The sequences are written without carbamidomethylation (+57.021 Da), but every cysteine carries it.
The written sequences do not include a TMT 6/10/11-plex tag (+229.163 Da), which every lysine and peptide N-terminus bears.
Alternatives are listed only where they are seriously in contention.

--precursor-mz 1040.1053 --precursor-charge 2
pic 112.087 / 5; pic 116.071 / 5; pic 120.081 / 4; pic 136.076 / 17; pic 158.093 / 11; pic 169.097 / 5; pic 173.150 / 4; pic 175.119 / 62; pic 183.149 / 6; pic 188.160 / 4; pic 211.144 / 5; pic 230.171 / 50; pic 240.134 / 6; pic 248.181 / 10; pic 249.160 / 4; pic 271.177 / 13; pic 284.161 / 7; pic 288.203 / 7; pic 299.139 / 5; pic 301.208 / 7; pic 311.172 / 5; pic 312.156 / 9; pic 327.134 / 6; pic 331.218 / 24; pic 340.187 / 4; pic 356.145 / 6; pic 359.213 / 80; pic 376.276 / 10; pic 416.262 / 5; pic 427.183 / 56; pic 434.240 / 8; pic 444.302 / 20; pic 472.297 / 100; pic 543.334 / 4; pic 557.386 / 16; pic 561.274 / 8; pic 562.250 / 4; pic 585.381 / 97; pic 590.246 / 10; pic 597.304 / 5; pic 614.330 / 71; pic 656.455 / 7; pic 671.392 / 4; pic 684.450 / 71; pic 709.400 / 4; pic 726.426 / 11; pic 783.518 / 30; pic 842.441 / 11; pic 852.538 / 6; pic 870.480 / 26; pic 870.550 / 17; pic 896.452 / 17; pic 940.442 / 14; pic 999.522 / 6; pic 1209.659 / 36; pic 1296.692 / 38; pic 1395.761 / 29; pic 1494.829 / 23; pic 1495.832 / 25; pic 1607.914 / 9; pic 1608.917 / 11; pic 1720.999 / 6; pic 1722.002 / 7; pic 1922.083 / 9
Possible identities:
1. ELIVVSPIEGSPAAAAGIR - confident
PTMs: only the fixed ones | Chemical formula: C90[13C]4H160N23[15N]O28 | Backbone bonds with an ion: 12 of 18 | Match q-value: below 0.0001 | Protein match: Carboxyl-terminal-processing protease (Synpcc7942_0712, Q31QC5)
Fragment annotation: {"y1": 175.119, "y2": 288.203, "y4": 416.262, "y8": 726.426, "y10": 870.480, "y11": 999.522, "y13": 1209.659, "y14": 1296.692, "y15": 1395.761, "y16": 1494.829, "y17": 1607.914, "y18": 1720.999, "b1": 359.213, "b2": 472.297, "b3": 585.381, "b4": 684.450, "b5": 783.518, "b6": 870.550, "y1-NH3": 158.093, "y2-NH3": 271.177, "y8-NH3": 709.400, "b6-H2O": 852.538, "a1": 331.218, "a2": 444.302, "a3": 557.386, "a4": 656.455, "internal PA": 169.097, "internal PI-CO": 183.149, "internal PI": 211.144, "internal PAA": 240.134, "internal VSP": 284.161, "internal PAAA": 311.172, "internal PIE": 340.187, "imm R-NH3": 112.087, "tag ion": 230.171, "y16 isotope": 1495.832, "y17 isotope": 1608.917, "y18 isotope": 1722.002}

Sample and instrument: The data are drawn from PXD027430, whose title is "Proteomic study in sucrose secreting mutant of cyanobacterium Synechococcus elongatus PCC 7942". The sample was obtained from Synechococcus elongatus PCC 7942 = FACHB-805. Recorded for this sample: strain: PCC 7942. Enzymatic digestion was performed using trypsin. The mass spectrometer used for acquisition was Q Exactive HF.